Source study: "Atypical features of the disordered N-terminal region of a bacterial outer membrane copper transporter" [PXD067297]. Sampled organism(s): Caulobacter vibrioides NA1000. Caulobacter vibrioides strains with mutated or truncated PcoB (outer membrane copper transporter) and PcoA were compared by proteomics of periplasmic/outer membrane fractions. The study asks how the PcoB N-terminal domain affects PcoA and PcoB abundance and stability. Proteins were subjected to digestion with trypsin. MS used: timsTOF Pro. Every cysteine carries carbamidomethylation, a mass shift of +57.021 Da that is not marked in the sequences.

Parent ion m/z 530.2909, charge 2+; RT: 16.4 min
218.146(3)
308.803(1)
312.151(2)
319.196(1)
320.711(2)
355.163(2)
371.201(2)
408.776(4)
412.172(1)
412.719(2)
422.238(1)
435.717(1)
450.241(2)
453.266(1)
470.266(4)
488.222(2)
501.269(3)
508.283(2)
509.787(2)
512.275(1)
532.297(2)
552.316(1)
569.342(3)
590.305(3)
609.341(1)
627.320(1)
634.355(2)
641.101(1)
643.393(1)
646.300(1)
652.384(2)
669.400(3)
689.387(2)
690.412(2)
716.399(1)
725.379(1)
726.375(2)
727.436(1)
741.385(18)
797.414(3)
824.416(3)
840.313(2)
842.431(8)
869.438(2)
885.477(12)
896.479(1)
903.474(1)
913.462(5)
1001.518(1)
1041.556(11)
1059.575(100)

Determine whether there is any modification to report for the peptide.
No.

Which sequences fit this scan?
- RVDVVGDTAK (confidence 99%)

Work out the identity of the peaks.
y2: 218.146
y3: 319.196
y6: 590.305
y7: 689.387
y9: 903.474
b3: 371.201
b4: 470.266
b5: 569.342
b7: 741.385
b8: 842.431
b9: 913.462
y9-H2O: 885.477
b5-NH3: 552.316
b6-NH3: 609.341
b8-H2O: 824.416
b8-H2O++: 412.719
parent: 1059.575

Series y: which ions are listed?
y2, y3, y6, y7 and y9.